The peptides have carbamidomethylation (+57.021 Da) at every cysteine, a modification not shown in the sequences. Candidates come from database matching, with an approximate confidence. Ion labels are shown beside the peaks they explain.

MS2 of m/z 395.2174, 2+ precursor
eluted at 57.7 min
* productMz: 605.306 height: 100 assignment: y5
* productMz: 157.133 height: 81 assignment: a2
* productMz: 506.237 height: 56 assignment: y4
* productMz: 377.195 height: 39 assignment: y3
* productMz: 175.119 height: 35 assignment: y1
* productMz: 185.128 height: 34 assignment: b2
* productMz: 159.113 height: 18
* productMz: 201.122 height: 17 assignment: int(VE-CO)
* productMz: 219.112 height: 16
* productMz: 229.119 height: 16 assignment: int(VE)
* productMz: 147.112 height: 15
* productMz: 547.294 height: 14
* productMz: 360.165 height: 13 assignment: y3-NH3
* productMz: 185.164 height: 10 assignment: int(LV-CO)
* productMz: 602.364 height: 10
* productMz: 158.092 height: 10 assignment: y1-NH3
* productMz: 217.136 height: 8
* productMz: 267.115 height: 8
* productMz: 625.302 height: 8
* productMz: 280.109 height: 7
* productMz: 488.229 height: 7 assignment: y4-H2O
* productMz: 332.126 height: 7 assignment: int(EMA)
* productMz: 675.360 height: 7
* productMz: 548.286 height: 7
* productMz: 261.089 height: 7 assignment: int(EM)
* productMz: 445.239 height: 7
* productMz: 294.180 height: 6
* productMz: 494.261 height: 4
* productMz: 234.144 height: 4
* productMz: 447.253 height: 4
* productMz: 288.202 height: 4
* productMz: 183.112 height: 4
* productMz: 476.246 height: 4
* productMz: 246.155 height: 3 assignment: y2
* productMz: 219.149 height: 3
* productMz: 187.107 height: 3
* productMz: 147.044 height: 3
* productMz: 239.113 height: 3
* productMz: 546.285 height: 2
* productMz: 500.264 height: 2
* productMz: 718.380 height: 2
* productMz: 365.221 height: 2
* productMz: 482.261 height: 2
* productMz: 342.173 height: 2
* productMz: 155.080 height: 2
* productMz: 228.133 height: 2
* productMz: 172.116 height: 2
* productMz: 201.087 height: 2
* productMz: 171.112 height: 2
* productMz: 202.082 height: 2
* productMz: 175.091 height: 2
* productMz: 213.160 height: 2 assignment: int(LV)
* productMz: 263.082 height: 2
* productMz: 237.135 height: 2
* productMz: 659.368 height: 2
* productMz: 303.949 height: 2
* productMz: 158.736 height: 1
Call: ALVEMAR (0.99)
Monoisotopic mass: 788.4215 Da; Cleavages seen: 5 of 6; Protein match: Interferon regulatory factor 3 (IRF3, Q14653); Position in protein: 374-380; Taxon: Homo sapiens; Order taken from the database: A1-L2

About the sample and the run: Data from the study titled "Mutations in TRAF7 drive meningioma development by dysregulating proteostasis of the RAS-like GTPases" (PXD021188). Derived from Homo sapiens. Sample conditions: material: primary meningeal cells; extract: tryptic digest, total proteome. The digest was prepared with trypsin. The instrument used was Q Exactive HF.